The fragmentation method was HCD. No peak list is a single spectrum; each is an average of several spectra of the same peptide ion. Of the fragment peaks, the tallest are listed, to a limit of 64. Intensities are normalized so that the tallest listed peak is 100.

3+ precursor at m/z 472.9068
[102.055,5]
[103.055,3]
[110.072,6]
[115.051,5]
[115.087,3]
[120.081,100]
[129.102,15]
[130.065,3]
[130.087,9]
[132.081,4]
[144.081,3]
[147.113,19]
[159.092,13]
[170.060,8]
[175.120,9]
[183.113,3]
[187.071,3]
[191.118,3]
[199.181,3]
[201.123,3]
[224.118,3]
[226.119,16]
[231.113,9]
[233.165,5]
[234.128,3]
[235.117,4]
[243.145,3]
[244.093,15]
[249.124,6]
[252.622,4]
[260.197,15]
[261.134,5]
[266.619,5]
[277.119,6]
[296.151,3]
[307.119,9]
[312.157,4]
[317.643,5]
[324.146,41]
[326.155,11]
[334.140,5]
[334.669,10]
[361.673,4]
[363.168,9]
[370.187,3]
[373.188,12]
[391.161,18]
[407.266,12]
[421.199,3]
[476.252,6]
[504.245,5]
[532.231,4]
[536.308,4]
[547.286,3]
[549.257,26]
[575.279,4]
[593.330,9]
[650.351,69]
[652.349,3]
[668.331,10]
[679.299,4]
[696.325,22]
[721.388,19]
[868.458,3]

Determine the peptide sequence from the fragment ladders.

A precursor at m/z 472.9068 with charge 3+ means a neutral mass of 1415.699 Da.

y series read C-terminus first; origin at water plus a proton (19.018):
y1 147.113: +128.095 = K
y2 260.197: +113.084 = L/I
y3 407.266: +147.069 = F
y4 536.308: +129.042 = E
y5 593.330: +57.022 = G
y6 650.351: +57.021 = G
y7 721.388: +71.037 = A
y8 868.458: +147.070 = F
Mass difference, last y ion to MH+: 548.25 = a stretch that the mass alone does not identify

In the b series, reading runs from the N-terminus and begins at a proton (1.007):
b2 324.146: +323.139 = a gap (could be H + W, in either order)
b3 421.199: +97.053 = P
b4 549.257: +128.058 = Q
b5 696.325: +147.068 = F

Together the steps give <gap 323.139>PQFAGGEFLK, with each open stretch written as its mass. Any L could be I.

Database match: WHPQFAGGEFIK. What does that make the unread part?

WH weighs 323.138, for the gap of 323.139.
The whole peptide comes to 1415.699 Da, against 1415.699 measured.

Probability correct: 0.99
Peak assignments: 102.06 = imm E, 110.07 = imm H, 115.05 = internal-GG, 120.08 = imm F, 129.10 = y1-H2O, 130.09 = y1-NH3, 147.11 = y1, 159.09 = imm W, 187.07 = internal-GE, 226.12 = internal-PQ, 235.12 = internal-HP, 244.09 = internal-GGE, 249.12 = internal-EF-CO, 260.20 = y2, 266.62 = b4-NH3++, 277.12 = internal-EF, 296.15 = a2, 324.15 = b2, 334.14 = internal-GEF, 373.19 = internal-PQF, 391.16 = internal-GGEF, 407.27 = y3, 421.20 = b3, 532.23 = b4-NH3, 536.31 = y4, 547.29 = y10++, 549.26 = b4, 593.33 = y5, 650.35 = y6, 668.33 = a5, 679.30 = b5-NH3, 696.33 = b5, 721.39 = y7, 868.46 = y8